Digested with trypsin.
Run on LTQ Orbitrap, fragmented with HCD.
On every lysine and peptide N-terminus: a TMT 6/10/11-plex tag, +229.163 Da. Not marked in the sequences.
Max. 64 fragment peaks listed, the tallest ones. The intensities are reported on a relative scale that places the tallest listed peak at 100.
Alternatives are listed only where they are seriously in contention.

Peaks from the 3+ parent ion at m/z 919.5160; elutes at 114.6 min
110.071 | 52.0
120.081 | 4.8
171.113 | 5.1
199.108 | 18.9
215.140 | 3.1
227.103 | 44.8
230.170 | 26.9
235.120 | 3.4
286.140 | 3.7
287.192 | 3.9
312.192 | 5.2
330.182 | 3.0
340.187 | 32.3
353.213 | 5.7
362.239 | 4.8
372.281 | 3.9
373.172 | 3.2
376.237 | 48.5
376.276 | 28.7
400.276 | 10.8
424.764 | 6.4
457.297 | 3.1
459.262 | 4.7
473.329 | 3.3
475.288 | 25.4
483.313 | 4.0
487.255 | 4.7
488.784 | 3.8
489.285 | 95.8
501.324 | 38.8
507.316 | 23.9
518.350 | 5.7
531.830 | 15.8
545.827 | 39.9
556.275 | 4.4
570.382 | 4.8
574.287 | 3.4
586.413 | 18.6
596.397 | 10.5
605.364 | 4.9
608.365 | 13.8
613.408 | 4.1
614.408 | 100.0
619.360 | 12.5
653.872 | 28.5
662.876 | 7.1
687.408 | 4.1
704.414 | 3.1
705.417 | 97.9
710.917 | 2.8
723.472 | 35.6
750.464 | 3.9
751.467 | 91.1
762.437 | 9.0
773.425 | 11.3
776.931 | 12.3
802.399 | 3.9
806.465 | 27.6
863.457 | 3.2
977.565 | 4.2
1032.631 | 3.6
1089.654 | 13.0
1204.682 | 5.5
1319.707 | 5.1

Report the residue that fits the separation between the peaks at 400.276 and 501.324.
Spacing 101.048 -> threonine (T), residue mass 101.048.

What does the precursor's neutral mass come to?
Subtract 1.00728 from the m/z and multiply the result by 3: 2755.526 Da.

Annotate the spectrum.
110.071 immonium H; 120.081 immonium F; 171.113 internal-GL; 199.108 internal-TP; 215.140 internal-IT; 227.103 internal-PE; 230.170 whole tag; 235.120 internal-HP; 286.140 internal-N(deam)GL; 287.192 b1; 312.192 internal-LTP; 340.187 internal-PEL; 353.213 y4^2; 372.281 a2; 376.237 b5^2; 376.276 y1; 400.276 b2; 424.764 b6^2; 473.329 a3; 483.313 b3-H2O; 487.255 internal-PELF; 489.285 b7^2; 501.324 b3; 507.316 y2; 545.827 b8^2; 574.287 internal-PELFS; 586.413 a4; 596.397 b4-H2O; 608.365 y3; 614.408 b4; 619.360 b9^2; 653.872 b10-H2O^2; 662.876 b10^2; 687.408 y4-H2O; 705.417 y4; 723.472 a5; 751.467 b5; 776.931 b12^2; 806.465 y5; 977.565 b7; 1032.631 y7; 1089.654 y8; 1204.682 y9; 1319.707 y10

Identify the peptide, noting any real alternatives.
  GITLHPELFSIDN(deam)GLLTPTMK 0.99

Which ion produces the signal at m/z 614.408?
m/z 614.408, ion b4, the first 4 residues (GITL), charge 1+.

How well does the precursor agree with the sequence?
The calculated value is m/z 919.5151, and the resulting error is +0.9 ppm.

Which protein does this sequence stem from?
Long-chain-fatty-acid--CoA ligase 1 (ACSL1, P33121), residues 655 to 675.